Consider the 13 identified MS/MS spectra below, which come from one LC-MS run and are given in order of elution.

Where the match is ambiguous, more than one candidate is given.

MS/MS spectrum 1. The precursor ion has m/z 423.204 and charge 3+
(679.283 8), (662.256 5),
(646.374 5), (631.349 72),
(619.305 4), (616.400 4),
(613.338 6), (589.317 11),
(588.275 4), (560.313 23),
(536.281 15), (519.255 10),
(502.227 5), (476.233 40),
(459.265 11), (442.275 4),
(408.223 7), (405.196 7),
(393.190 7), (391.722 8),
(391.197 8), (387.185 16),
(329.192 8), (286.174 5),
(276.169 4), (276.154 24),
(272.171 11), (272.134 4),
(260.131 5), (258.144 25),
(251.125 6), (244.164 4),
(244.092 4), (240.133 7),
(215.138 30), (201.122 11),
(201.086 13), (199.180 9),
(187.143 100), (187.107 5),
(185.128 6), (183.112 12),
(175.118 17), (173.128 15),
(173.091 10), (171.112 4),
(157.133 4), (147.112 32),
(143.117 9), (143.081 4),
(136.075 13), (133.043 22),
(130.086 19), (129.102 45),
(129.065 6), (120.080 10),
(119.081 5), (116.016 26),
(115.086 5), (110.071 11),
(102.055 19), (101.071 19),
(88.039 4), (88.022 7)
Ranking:
#1 KFDQC[Carbamidomethyl]LAEEK: 99%
Peaks accounted for: [(88.04, "immonium D"), (101.07, "immonium Q"), (102.06, "immonium E"), (120.08, "immonium F"), (129.10, "y1-H2O"), (130.09, "y1-NH3"), (133.04, "immonium C(cam)"), (147.11, "y1"), (251.13, "b4-H2O^2+"), (258.14, "y2-H2O"), (260.13, "b4^2+"), (276.15, "y2"), (276.17, "b2"), (387.19, "y3-H2O"), (391.20, "b3"), (405.20, "y3"), (476.23, "y4"), (502.23, "b4-NH3"), (519.26, "b4"), (589.32, "y5"), (662.26, "b5-NH3"), (679.28, "b5")]
Apparently also in the isolation window: TLATGLNR (2+), giving y1 175.12, b2 215.14, b3 286.17, y4 459.27, y5 560.31, y6 631.35

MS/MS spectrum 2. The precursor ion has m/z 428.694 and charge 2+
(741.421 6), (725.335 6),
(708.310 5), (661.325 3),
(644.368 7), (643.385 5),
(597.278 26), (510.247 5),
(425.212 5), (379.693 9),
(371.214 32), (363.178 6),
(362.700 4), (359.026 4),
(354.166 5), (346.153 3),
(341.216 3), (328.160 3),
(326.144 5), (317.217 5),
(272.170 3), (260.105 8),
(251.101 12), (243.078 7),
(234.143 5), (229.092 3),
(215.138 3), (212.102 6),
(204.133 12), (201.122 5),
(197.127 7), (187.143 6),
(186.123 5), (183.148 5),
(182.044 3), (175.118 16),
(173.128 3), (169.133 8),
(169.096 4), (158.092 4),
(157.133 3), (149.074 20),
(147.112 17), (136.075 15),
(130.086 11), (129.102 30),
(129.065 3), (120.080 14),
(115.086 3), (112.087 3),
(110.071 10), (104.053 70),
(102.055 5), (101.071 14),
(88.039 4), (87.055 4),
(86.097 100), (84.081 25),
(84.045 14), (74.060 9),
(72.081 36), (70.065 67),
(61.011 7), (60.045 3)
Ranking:
#1 MQSFGMR: 99%
Peaks accounted for: [(60.05, "immonium S"), (84.05, "immonium Q-NH3"), (101.07, "immonium Q"), (104.05, "immonium M"), (112.09, "immonium R-NH3"), (120.08, "immonium F"), (158.09, "y1-NH3"), (175.12, "y1"), (243.08, "b2-NH3"), (260.11, "b2"), (346.15, "y3-NH3"), (354.17, "y6-H2O^2+"), (363.18, "y3"), (510.25, "y4"), (597.28, "y5"), (708.31, "y6-NH3"), (725.34, "y6")]

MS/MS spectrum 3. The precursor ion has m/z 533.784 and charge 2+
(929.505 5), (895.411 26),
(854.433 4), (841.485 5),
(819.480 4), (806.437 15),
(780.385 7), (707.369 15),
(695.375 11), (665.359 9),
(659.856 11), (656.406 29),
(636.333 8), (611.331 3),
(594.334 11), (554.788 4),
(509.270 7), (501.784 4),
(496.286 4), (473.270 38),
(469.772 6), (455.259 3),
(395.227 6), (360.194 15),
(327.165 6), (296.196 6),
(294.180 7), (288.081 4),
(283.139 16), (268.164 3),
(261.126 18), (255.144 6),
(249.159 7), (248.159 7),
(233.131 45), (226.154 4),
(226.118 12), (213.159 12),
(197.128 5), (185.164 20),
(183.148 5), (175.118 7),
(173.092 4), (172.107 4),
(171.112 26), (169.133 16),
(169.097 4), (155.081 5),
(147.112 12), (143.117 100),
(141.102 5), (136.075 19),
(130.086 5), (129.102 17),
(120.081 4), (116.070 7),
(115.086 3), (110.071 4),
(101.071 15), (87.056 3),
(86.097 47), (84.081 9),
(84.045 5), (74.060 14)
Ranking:
#1 M[Oxidation]LVAYPQTK: 99%
Peaks accounted for: [(74.06, "immonium T"), (84.05, "immonium Q-NH3"), (84.08, "immonium K-NH3"), (86.10, "immonium L/I"), (101.07, "immonium Q"), (129.10, "y1-H2O"), (130.09, "y1-NH3"), (136.08, "immonium Y"), (147.11, "y1"), (197.13, "b2-CH4SO"), (233.13, "a2"), (248.16, "y2"), (261.13, "b2"), (296.20, "b3-CH4SO"), (327.17, "int. PQT"), (360.19, "b3"), (455.26, "y4-H2O"), (473.27, "y4"), (501.78, "prec-CH4SO^2+"), (636.33, "y5"), (707.37, "y6"), (806.44, "y7")]
Apparently also in the isolation window: AVDDGVNTFK (2+), giving b2 171.11, y2 294.18, y3 395.23, y4 509.27, y6 665.36, y7 780.39, y8 895.41

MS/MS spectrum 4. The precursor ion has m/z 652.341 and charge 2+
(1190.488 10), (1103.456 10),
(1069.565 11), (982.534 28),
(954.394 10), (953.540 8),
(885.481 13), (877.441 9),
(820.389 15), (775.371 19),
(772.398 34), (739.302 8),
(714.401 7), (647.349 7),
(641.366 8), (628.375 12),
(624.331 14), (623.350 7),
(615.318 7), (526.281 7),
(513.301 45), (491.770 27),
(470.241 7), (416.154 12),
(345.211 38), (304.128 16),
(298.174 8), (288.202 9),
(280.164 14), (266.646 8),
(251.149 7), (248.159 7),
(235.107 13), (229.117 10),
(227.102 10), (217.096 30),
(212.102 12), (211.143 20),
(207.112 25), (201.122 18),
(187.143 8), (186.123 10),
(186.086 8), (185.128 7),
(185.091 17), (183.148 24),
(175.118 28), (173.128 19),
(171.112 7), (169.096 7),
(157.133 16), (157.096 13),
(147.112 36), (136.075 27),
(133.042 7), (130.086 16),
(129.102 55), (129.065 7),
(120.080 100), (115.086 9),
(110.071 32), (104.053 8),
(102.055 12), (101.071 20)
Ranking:
#1 FSSPLMQPAPTK: 99%
Peaks accounted for: [(101.07, "immonium Q"), (104.05, "immonium M"), (120.08, "immonium F"), (129.10, "y1-H2O"), (130.09, "y1-NH3"), (147.11, "y1"), (157.10, "int. SP-CO"), (169.10, "int. PA"), (183.15, "int. PL-CO"), (185.09, "int. SP"), (207.11, "a2"), (211.14, "int. PL"), (217.10, "b2-H2O"), (235.11, "b2"), (248.16, "y2"), (280.16, "int. SPL-H2O"), (298.17, "int. SPL"), (304.13, "b3-H2O"), (345.21, "y3"), (470.24, "int. PLMQ"), (491.77, "y9^2+"), (513.30, "y5"), (526.28, "y10-H2O^2+"), (623.35, "y6-H2O"), (624.33, "y6-NH3"), (772.40, "y7"), (885.48, "y8"), (982.53, "y9"), (1069.57, "y10")]

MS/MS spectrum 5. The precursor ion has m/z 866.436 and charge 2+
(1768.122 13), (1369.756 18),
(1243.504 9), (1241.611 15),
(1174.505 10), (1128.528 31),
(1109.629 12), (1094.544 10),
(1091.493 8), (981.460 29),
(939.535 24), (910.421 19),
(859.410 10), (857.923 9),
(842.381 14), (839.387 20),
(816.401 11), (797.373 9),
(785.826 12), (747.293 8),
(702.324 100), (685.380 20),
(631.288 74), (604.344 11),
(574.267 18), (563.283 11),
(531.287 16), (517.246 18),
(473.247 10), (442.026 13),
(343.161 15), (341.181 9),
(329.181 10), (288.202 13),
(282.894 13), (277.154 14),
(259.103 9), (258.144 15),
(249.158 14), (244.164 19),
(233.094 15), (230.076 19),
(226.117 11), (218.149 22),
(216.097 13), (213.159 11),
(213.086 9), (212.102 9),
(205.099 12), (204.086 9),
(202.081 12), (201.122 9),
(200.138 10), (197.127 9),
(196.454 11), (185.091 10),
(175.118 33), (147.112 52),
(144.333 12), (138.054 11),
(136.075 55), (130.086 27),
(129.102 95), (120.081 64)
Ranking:
#1 KFNTLFAAGNYSEAAK: 90%
Peaks accounted for: [(120.08, "immonium F"), (129.10, "y1-H2O"), (130.09, "y1-NH3"), (136.08, "immonium Y"), (147.11, "y1"), (200.14, "y2-H2O"), (201.12, "y2-NH3"), (218.15, "y2"), (329.18, "int. NTL"), (473.25, "b4-H2O"), (604.34, "b5"), (839.39, "y8"), (857.92, "prec-NH3^2+"), (910.42, "y9"), (981.46, "y10"), (1128.53, "y11"), (1241.61, "y12")]

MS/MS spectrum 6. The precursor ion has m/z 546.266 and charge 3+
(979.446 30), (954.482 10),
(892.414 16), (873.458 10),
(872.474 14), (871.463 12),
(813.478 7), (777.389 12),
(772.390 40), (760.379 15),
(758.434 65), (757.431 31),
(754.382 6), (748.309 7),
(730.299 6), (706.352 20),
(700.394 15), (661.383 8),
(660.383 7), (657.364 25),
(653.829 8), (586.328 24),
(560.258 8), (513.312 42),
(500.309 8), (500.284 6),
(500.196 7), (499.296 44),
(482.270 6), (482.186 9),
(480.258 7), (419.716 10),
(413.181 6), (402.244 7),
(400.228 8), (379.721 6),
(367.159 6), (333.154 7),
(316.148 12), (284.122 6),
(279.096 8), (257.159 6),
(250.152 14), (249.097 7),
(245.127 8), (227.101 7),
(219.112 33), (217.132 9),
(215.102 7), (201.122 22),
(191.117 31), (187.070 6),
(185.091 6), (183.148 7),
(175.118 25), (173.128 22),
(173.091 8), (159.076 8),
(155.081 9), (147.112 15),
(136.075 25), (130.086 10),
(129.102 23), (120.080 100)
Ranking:
#1 EATTDFTVDASPLNR: 99%
Peaks accounted for: [(120.08, "immonium F"), (173.09, "a2"), (175.12, "y1"), (250.15, "y4^2+"), (284.12, "b3-H2O"), (316.15, "int. TVD"), (402.24, "y3"), (482.27, "y4-NH3"), (499.30, "y4"), (500.20, "b5-H2O"), (586.33, "y5"), (657.36, "y6"), (748.31, "b7-H2O"), (772.39, "y7"), (871.46, "y8"), (872.47, "y8 isotope")]

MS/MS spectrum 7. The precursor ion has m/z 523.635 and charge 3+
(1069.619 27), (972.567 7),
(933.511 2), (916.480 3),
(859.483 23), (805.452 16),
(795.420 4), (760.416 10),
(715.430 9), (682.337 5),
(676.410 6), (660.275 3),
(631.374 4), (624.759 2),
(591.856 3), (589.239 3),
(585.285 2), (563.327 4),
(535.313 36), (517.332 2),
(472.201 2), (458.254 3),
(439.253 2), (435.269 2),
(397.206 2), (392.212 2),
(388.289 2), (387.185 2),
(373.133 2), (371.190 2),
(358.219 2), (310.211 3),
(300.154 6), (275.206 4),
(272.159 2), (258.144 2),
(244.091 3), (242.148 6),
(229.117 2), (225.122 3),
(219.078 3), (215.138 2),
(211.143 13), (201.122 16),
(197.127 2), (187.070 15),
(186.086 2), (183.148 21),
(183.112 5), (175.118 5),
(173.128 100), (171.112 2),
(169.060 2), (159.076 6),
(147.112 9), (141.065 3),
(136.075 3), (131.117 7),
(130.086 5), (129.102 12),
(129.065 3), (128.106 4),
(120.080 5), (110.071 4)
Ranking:
#1 SLGEIPIVENEIKK: 99%
Peaks accounted for: [(129.10, "y1-H2O"), (130.09, "y1-NH3"), (147.11, "y1"), (159.08, "int. GE-CO"), (169.06, "int. GE-H2O"), (171.11, "int. LG"), (173.13, "a2"), (183.11, "b2-H2O"), (183.15, "int. IP-CO"), (187.07, "int. GE"), (201.12, "b2"), (211.14, "int. IP"), (229.12, "int. VE"), (244.09, "int. EN"), (258.14, "b3"), (275.21, "y2"), (300.15, "int. LGE"), (310.21, "int. PIV"), (373.13, "int. ENE"), (387.19, "b4"), (388.29, "y3"), (397.21, "int. GEIP"), (439.25, "int. PIVE"), (472.20, "int. VENE"), (517.33, "y4"), (535.31, "y9^2+"), (591.86, "y10^2+"), (631.37, "y5"), (682.34, "int. PIVENE"), (760.42, "y6"), (859.48, "y7"), (972.57, "y8"), (1069.62, "y9")]

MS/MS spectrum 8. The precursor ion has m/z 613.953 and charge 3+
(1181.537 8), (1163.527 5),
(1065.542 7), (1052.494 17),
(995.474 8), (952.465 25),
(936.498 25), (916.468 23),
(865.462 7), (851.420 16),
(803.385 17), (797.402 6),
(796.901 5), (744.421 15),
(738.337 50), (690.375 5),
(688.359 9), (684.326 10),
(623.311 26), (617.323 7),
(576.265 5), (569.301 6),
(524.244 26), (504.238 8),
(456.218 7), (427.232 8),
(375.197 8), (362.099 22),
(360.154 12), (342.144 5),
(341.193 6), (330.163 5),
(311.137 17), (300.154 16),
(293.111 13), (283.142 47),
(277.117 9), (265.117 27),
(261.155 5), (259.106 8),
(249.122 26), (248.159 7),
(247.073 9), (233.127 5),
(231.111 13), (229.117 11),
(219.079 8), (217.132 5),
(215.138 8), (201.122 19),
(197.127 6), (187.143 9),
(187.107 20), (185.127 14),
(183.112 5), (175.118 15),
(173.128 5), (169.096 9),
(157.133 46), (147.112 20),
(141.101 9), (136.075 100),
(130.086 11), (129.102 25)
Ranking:
#1 AIDMDIEGPDVDIDGHK: 99%
Peaks accounted for: [(129.10, "y1-H2O"), (130.09, "y1-NH3"), (147.11, "y1"), (157.13, "a2"), (185.13, "b2"), (300.15, "b3"), (341.19, "y3"), (456.22, "y4"), (569.30, "y5"), (684.33, "y6"), (995.47, "y9"), (1052.49, "y10"), (1163.53, "y11-H2O"), (1181.54, "y11")]

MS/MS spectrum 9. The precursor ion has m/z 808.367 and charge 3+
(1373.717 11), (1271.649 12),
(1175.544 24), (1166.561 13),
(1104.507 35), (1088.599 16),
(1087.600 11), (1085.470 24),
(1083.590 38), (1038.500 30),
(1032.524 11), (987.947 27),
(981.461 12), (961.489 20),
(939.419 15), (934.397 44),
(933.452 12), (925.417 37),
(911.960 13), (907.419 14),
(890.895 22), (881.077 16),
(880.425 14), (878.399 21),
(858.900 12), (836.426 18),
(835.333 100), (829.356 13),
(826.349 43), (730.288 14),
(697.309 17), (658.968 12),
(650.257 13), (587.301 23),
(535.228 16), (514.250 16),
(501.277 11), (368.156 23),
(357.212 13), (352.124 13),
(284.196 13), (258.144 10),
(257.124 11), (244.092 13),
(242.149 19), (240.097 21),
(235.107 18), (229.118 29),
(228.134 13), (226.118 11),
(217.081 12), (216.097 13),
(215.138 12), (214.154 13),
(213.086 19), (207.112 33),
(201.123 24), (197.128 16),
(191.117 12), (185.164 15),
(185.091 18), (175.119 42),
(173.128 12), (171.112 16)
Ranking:
#1 GPTDETEVQQYAGLVGQDC[Carbamidomethyl]AER: 90%
Peaks accounted for: [(175.12, "y1"), (228.13, "a3"), (242.15, "int. AGL"), (535.23, "y4"), (650.26, "y5"), (730.29, "b7"), (829.36, "b8"), (835.33, "y7"), (934.40, "y8"), (1085.47, "b10"), (1104.51, "y10"), (1175.54, "y11")]

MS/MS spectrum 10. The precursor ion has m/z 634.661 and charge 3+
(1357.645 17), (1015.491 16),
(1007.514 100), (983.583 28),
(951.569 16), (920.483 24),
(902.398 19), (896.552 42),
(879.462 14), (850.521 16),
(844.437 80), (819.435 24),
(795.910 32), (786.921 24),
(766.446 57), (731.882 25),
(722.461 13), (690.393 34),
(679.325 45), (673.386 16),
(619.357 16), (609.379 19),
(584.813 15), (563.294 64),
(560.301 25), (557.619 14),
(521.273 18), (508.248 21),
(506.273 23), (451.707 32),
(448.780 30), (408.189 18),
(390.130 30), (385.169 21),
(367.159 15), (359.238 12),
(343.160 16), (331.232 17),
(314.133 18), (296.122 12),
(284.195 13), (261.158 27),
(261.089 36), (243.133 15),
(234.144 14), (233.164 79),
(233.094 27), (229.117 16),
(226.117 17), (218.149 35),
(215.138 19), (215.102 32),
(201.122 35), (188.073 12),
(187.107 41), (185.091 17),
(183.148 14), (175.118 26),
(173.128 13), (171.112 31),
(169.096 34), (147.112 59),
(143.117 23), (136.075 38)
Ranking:
#1 VDPQNRYQDLINDIAK: 99%
Peaks accounted for: [(136.08, "immonium Y"), (147.11, "y1"), (187.11, "a2"), (201.12, "y2-NH3"), (215.10, "b2"), (218.15, "y2"), (331.23, "y3"), (343.16, "int. IND"), (506.27, "y9-H2O^2+"), (560.30, "y5"), (563.29, "y14^3+"), (673.39, "y6"), (731.88, "y12^2+"), (795.91, "y13^2+"), (844.44, "y14^2+")]

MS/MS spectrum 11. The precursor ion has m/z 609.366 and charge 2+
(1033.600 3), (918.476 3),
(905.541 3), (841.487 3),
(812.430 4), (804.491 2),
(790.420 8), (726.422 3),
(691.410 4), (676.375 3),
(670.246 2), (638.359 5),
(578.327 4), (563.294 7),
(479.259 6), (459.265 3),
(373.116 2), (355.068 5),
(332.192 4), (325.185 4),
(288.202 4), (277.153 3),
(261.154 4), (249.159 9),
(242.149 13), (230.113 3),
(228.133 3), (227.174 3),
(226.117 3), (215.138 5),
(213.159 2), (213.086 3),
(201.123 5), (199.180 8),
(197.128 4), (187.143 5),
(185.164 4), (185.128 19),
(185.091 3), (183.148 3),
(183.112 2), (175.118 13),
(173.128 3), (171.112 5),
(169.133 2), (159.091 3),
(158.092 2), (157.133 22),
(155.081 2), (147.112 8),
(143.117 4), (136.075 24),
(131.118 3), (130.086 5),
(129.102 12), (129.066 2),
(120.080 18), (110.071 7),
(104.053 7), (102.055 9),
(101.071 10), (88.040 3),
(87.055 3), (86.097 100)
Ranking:
#1 LAGATLLVFANK: 99%
Peaks accounted for: [(86.10, "immonium L/I"), (87.06, "immonium N"), (101.07, "int. AG-CO"), (120.08, "immonium F"), (129.07, "int. AG"), (129.10, "y1-H2O"), (130.09, "y1-NH3"), (147.11, "y1"), (157.13, "a2"), (185.13, "b2"), (185.16, "int. LV-CO"), (187.14, "int. TL-CO"), (197.13, "int. TL-H2O"), (199.18, "int. LL-CO"), (213.16, "int. LV"), (215.14, "int. TL"), (227.17, "int. LL"), (230.11, "int. GAT"), (242.15, "b3"), (261.15, "y2"), (332.19, "y3"), (479.26, "y4"), (578.33, "y5"), (691.41, "y6"), (804.49, "y7"), (905.54, "y8"), (1033.60, "y10")]

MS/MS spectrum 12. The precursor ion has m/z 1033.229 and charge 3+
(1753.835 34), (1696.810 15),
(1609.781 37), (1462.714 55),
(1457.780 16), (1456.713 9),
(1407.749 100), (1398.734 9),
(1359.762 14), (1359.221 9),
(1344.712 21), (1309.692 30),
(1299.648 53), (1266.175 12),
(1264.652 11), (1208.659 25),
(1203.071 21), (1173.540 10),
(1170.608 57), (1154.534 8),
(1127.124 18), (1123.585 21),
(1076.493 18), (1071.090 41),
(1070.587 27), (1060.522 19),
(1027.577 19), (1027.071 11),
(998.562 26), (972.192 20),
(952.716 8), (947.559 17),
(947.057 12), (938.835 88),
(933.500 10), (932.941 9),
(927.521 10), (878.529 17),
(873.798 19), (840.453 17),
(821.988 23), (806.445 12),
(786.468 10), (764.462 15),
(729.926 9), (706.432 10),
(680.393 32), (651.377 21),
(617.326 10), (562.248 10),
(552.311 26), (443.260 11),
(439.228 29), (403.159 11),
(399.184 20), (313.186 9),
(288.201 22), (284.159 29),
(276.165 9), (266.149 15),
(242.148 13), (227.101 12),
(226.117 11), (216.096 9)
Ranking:
#1 SPVPVSDYLSC[Carbamidomethyl]HLALVPAHAIVTRPEIR: 99%
Peaks accounted for: [(266.15, "b3-H2O"), (284.16, "b3"), (288.20, "y2"), (399.18, "int. PVSD"), (562.25, "int. PVSDY"), (680.39, "y12^2+"), (729.93, "y13^2+"), (786.47, "y14^2+"), (821.99, "y15^2+"), (878.53, "y16^2+"), (938.84, "y25^3+"), (947.06, "y17^2+"), (947.56, "y17^2+ isotope"), (1027.07, "y18^2+"), (1027.58, "y18^2+ isotope"), (1070.59, "y19^2+"), (1071.09, "y19^2+ isotope"), (1127.12, "y20^2+"), (1208.66, "y21^2+"), (1266.18, "y22^2+"), (1309.69, "y23^2+"), (1359.22, "y24^2+"), (1398.73, "y25-H2O^2+"), (1407.75, "y25^2+")]

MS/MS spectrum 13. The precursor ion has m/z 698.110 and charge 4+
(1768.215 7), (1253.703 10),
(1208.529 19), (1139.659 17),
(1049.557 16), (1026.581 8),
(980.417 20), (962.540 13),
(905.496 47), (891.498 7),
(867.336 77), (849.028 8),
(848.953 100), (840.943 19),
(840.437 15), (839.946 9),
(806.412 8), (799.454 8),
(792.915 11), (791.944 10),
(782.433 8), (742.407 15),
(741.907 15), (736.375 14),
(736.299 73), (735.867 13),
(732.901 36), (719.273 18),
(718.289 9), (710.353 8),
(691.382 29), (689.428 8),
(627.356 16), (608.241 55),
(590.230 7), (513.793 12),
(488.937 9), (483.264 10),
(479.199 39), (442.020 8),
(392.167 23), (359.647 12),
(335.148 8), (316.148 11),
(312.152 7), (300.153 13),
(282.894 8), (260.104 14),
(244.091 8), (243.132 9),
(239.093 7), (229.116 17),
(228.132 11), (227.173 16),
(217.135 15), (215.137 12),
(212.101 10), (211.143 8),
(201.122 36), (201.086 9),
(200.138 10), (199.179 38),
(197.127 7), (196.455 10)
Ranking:
#1 LIGQHLHGLGLNQTVDLLMQESGC[Carbamidomethyl]R: 99%
Peaks accounted for: [(199.18, "a2"), (200.14, "int. LN-CO"), (201.12, "int. TV"), (227.17, "b2"), (228.13, "int. LN"), (229.12, "int. DL"), (260.10, "int. MQ"), (316.15, "int. TVD"), (335.15, "y2"), (359.65, "y6-H2O^2+"), (392.17, "y3"), (479.20, "y4"), (513.79, "b10^2+"), (590.23, "y5-H2O"), (608.24, "y5"), (627.36, "b12^2+"), (691.38, "b13^2+"), (718.29, "y6-H2O"), (719.27, "y6-NH3"), (732.90, "b14-H2O^2+"), (736.30, "y6"), (741.91, "b14^2+"), (742.41, "b14^2+ isotope"), (799.45, "b7"), (839.95, "b16-H2O^2+"), (840.44, "b16-NH3^2+"), (840.94, "b16-NH3^2+ isotope"), (848.95, "b16^2+"), (867.34, "y7"), (905.50, "b17^2+"), (980.42, "y8"), (1026.58, "b10"), (1139.66, "b11"), (1208.53, "y10"), (1253.70, "b12")]

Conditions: The sample is from Sparus aurata. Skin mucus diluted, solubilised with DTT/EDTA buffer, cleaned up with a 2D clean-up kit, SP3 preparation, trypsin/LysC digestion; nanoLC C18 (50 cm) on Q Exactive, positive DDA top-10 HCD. Experimental condition: material: skin mucus; treatment: hypoxia. The proteins were cleaved with trypsin. Mass spectrometer: Q Exactive.